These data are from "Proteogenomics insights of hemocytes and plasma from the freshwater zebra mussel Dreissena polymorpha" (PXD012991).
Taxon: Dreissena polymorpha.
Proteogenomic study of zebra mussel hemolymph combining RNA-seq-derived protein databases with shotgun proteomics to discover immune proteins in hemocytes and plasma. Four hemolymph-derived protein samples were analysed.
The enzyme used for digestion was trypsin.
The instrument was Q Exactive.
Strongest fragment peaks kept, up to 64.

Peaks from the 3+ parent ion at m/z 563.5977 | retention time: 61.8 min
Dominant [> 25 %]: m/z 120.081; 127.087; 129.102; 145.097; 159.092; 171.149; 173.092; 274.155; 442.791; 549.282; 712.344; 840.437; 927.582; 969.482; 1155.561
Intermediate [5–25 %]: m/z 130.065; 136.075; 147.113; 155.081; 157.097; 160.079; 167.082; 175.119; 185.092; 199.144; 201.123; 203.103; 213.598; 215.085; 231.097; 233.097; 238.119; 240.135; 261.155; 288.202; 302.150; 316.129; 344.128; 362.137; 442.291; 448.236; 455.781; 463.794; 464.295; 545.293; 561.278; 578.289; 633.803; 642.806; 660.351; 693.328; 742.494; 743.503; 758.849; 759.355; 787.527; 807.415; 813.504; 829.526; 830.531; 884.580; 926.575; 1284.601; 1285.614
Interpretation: TAMTEWEKYTC(cam)LR
Chance of being right: 0.99
Elemental formula: C73H113N19O23S2
Monoisotopic mass: 1687.7698 Da
Error: +0.9 ppm
Bonds covered: 11 of 12
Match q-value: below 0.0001
Species: Dreissena polymorpha
Neutral mass: 1687.771 Da
Order taken from the database: T1-A2
What each peak is: immonium Y = 136.075, a(2) = 145.097, b(2)-H2O = 155.081, immonium W = 159.092, b(2) = 173.092, y(1) = 175.119, int(TE-CO) = 203.103, int(MT-H2O) = 215.085, int(TE) = 231.097, int(MT) = 233.097, y(2) = 288.202, int(EW) = 316.129, int(MTE-H2O) = 344.128, int(MTE) = 362.137, y(3) = 448.236, y(4) = 549.282, y(8)^2 = 578.289, y(9)-H2O^2 = 633.803, y(9)^2 = 642.806, y(10)^2 = 693.328, y(5) = 712.344, y(11)^2 = 758.849, y(11)^2 isotope = 759.355, y(6) = 840.437, y(7) = 969.482, y(8) = 1155.561, y(9) = 1284.601, y(9) isotope = 1285.614